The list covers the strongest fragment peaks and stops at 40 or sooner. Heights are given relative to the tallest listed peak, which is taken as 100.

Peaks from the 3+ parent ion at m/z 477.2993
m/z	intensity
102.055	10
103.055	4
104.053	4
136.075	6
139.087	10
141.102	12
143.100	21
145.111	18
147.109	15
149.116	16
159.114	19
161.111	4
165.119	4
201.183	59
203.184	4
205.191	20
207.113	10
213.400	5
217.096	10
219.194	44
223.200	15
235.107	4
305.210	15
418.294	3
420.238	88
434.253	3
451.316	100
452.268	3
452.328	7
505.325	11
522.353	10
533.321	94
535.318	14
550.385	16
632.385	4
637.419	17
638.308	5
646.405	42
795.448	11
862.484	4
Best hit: [iTRAQ8plex]-DIIFSVK[iTRAQ8plex] [0.99]
Modified residues: an iTRAQ 8-plex tag on the N-terminus and an iTRAQ 8-plex tag on K7
Calculated monoisotopic mass: 1428.8802 Da
Mass error: -2.9 ppm
Explained intensity: 53%
Bond coverage: 6 of 6
Neutral mass: 1428.876 Da
Stretches of unproven order: none
Fragment ions: y1 = 451.316, b2 = 533.321, b1 = 420.238, b3 = 646.405, y3 = 637.419, y2 = 550.385, cleaved tag = 305.210, a2 = 505.325, int. FS-H2O = 217.096, int. FS-CO = 207.113, int. FS = 235.107

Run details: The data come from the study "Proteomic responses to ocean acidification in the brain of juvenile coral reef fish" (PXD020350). Sample species: Acanthochromis polyacanthus. Sample conditions: material: whole brain; time: juvenile, 5 weeks old; extract: protein, tryptic peptides, SCX fractionated; mixed channels: control and elevated CO2 (short-term, long-term, inter-generational) for sensitive and tolerant parental phenotypes. enzyme=trypsin. The instrument in this experiment was Q Exactive HF.